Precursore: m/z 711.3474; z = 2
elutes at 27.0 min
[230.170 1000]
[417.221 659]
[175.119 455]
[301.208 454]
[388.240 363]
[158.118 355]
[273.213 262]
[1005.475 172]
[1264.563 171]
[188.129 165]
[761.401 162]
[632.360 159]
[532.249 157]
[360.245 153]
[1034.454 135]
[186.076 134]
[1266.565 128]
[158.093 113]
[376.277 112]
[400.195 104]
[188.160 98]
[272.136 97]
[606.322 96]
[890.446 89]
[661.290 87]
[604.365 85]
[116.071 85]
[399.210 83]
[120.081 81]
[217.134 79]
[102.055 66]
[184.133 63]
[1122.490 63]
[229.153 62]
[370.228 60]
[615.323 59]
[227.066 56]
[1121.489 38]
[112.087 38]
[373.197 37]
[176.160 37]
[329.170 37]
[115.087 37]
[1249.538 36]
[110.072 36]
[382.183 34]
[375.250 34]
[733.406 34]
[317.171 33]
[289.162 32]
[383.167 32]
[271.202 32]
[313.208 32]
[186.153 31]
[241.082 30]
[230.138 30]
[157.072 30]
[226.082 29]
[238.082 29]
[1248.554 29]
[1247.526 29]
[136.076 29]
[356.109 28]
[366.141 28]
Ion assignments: 175.12 = y1; 289.16 = y2; 417.22 = y3; 532.25 = y4; 661.29 = y5; 1034.45 = y8; 1121.49 = y9; 301.21 = b1; 388.24 = b2; 632.36 = b4; 761.40 = b5; 890.45 = b6; 1005.48 = b7; 158.09 = y1-17; 272.14 = y2-17; 399.21 = y3-18; 400.20 = y3-17; 370.23 = b2-18; 273.21 = a1; 360.25 = a2; 604.37 = a4; 733.41 = a5; 102.06 = imm. E; 112.09 = imm. R-17; 120.08 = imm. F; 230.17 = tag ion
Sequence: [TMT6plex]-ASPFEEDQNR (99%)
Modified residues: a TMT 6/10/11-plex tag on the N-terminus | Calculated monoisotopic mass: 1420.6786 Da | Precursor mass error: +1.2 ppm | Intensity explained: 68% | Bonds covered: 8 of 9 | From protein: Pumilio homolog 2 (Pum2, Q80U58) | Order not fixed by the main ion series: P3-F4

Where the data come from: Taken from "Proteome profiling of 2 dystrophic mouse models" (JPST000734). Taxon: Mus musculus. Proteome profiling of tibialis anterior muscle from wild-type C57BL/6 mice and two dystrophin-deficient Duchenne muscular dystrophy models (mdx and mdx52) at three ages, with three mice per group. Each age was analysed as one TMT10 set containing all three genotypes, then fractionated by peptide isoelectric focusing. The protease here was trypsin. Data were collected with HCD fragmentation on Q Exactive.